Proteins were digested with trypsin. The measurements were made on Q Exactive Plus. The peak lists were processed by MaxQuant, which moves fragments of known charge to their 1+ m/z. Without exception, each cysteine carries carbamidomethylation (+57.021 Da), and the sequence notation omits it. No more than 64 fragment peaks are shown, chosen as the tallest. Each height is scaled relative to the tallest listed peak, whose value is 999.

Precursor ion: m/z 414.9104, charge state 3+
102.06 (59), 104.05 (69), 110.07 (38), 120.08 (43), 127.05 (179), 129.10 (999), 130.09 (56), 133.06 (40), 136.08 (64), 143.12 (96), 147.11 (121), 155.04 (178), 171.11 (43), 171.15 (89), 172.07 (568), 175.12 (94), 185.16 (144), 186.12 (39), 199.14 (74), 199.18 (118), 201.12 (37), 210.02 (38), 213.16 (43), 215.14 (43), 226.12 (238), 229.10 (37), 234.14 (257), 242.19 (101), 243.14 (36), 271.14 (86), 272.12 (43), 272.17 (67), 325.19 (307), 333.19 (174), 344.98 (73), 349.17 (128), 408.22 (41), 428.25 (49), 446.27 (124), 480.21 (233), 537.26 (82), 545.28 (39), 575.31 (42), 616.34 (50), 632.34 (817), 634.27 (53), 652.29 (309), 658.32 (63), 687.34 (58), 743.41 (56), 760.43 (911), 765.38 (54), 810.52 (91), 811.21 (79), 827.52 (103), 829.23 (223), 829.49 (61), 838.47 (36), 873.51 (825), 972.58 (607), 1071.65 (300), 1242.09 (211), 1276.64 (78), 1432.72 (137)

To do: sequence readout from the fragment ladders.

The precursor's neutral mass is 1241.709 Da, given m/z 414.9104 and charge 3+.

From the C-terminus, the y series, with water plus one proton (19.018) as its origin:
y1 175.12: +156.10 = R
y3 333.19: +158.07 = tentatively A + S, or G + T, order unknown
y4 446.27: +113.08 = L/I
y5 575.31: +129.04 = E
y6 632.34: +57.03 = G
y7 760.43: +128.09 = K
y8 873.51: +113.08 = L/I
y9 972.58: +99.07 = V
y10 1071.65: +99.07 = V
What remains between the final y ion and the whole peptide (MH+)? 171.07 = tentatively G + N, order unknown

b series | from N-terminus | start H+ (1.007):
b2 172.07: +171.06 = tentatively G + N, order unknown
b3 271.14: +99.07 = V

Combined: <gap 171.06>VVLKGEL<gap 158.07>R. These steps give only the mass of each gap. Any L could be I.

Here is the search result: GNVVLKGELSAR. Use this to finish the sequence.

GN accounts for the 171.06 gap (calc. 171.064).
SA accounts for the 158.07 gap (calc. 158.069).
The whole peptide comes to 1241.709 Da, against 1241.709 measured.

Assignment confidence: 99%
Assigned peaks: 760.43 y7; 873.51 y8; 632.34 y6; 972.58 y9; 172.07 b2; 1071.65 y10; 155.04 b2-NH3; 333.19 y3; 185.16 internal VL-CO; 446.27 y4; 242.19 internal LK; 175.12 y1; 171.15 internal VV-CO; 271.14 b3; 199.14 internal VV; 102.06 imm(E); 743.41 y7-NH3; 428.25 y8-H2O^2; 213.16 internal VL; 575.31 y5; 186.12 internal KG; 201.12 internal LS; 243.14 a3